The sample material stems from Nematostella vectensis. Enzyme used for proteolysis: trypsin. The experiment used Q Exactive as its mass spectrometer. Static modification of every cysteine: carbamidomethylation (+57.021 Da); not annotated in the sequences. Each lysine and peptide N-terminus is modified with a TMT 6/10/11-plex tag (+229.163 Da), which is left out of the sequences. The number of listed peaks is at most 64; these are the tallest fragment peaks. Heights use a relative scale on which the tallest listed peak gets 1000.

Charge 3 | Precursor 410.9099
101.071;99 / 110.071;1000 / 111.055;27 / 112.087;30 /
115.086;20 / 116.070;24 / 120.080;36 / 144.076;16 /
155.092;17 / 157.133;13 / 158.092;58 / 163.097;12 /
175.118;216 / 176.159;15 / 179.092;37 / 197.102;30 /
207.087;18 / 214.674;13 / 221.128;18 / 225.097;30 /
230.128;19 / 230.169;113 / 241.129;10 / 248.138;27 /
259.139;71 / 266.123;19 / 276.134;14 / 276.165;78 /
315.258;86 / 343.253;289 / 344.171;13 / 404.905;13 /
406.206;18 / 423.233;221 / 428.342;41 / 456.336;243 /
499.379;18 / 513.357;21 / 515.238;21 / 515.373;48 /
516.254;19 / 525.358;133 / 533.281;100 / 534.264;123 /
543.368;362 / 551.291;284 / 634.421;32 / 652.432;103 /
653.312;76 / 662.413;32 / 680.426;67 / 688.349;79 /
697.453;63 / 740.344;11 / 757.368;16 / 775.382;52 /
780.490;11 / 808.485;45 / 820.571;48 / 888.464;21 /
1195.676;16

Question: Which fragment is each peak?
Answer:
Q immonium	101.071
H immonium	110.071
R-NH3 immonium	112.087
F immonium	120.080
y1-NH3	158.092
y1	175.118
internal SH-CO	197.102
internal SH-H2O	207.087
internal SH	225.097
intact tag	230.169
internal QF-CO	248.138
y2-NH3	259.139
internal HQ	266.123
internal QF	276.134
y2	276.165
a1	315.258
b1	343.253
precursor-H2O+++	404.905
y3-NH3	406.206
y3	423.233
a2	428.342
b2	456.336
a3	515.373
b3-H2O	525.358
y4-H2O	533.281
y4-NH3	534.264
b3	543.368
y4	551.291
a4	652.432
b4-H2O	662.413
b4	680.426
y5	688.349
y6-H2O	757.368
y6	775.382
a5	780.490
b5	808.485
y7	888.464

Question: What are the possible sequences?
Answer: {"LISHQFTR": 0.99}

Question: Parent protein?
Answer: Cytochrome c oxidase subunit 3 (COIII, E1U634), residues 214 to 221.

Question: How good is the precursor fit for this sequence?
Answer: By calculation the m/z is 410.9101, which means an error of -0.4 ppm.